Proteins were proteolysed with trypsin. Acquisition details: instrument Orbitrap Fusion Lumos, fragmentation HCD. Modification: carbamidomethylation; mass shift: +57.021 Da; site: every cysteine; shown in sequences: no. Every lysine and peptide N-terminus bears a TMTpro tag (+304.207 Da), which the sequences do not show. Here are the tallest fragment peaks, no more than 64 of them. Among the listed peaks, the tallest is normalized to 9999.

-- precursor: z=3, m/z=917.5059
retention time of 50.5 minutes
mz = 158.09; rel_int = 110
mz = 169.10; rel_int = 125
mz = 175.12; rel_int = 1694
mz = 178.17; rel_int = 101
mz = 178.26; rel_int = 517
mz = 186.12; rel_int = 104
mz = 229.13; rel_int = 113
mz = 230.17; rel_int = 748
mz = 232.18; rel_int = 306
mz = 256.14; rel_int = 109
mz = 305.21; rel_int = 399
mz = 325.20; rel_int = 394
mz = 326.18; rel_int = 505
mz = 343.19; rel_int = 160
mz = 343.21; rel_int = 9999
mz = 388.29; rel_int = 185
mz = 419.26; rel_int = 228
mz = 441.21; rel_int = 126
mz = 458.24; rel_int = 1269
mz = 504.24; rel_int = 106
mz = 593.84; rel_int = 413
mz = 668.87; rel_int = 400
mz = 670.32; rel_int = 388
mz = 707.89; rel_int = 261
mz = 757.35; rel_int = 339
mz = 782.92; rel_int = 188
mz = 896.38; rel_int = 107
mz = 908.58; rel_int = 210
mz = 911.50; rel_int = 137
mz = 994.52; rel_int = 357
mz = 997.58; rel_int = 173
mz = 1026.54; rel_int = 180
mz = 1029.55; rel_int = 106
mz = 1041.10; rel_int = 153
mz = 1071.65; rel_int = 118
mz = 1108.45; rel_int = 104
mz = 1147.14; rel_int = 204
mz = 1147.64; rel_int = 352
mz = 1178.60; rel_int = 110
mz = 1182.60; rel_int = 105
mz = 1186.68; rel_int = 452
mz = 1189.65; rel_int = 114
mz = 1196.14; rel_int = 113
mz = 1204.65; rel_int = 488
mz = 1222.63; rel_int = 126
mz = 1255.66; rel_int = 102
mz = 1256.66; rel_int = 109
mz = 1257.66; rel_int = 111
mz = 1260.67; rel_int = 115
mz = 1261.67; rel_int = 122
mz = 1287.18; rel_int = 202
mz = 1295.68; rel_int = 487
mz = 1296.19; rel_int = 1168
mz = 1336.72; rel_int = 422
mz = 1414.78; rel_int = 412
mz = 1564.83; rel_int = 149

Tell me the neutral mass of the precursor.
The calculation (m/z − 1.00728) × 3 returns 2749.496 Da.

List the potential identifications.
NGKYDLDFKSPDDPAR
Confidence: 99%
Runners-up: -

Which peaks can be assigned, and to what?
y1 175.12
y3 343.21
y4 458.24
y6 670.32
y7 757.35
y8 1189.65
y9 1336.72
y9 2+ 668.87
y11 1564.83
y11 2+ 782.92
b1 419.26
b3 908.58
b4 1071.65
b5 1186.68
b5 2+ 593.84
b7 1414.78
b7 2+ 707.89
b9 2+ 997.58
b10 2+ 1041.10
b12 2+ 1147.14
b13 2+ 1204.65
y1-NH3 158.09
y2-NH3 229.13
y3-H2O 325.20
y3-NH3 326.18
y4-NH3 441.21
b13-NH3 2+ 1196.14
precursor-H2O 3+ 911.50
int PA 169.10
whole tag 305.21
b12 2+ M+1 1147.64

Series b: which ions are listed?
b1, b3, b4, b5, b7, b9, b10, b12 and b13.

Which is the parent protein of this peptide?
Beta-enolase (Eno3, P21550), residues 254 to 269.

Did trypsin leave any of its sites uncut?
Uncut after K3 and K9; total 2.

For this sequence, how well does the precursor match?
The calculated value is m/z 917.5025, and the resulting error is +3.7 ppm.